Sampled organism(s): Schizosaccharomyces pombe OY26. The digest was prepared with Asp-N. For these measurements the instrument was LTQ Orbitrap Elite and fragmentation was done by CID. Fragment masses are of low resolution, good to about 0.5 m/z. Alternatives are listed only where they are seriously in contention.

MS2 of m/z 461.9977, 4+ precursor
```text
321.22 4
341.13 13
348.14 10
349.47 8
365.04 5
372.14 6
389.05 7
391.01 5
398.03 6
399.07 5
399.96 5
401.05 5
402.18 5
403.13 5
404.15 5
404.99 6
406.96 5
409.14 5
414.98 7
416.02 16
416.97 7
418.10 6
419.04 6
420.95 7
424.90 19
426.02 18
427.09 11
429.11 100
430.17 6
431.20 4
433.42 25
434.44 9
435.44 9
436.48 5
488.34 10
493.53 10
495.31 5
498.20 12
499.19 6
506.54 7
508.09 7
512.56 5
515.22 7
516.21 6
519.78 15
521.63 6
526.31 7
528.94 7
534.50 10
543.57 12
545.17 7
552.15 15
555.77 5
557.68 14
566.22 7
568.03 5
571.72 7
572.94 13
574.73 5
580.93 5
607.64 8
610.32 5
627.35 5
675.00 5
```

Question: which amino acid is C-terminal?
It is lysine (K).

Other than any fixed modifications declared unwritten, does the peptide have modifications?
The answer is no.

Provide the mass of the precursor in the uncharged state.
Take the m/z, subtract 1.00728, multiply what remains by 4, and you get 1843.962 Da.

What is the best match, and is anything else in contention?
{"DKKELQQWYKGFFK": 0.99}

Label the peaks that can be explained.
498.20: y4+, 488.34: y7++, 552.15: y8++, 519.78: b8-H2O++

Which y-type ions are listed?
y4, y7 and y8.

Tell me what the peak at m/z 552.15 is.
m/z 552.15 is due to y8++, that is, the last 8 residues (QWYKGFFK), charge 2+.

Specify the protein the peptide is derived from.
Calcium-binding protein NCS-1 (ncs1, Q09711), residues 23 to 36.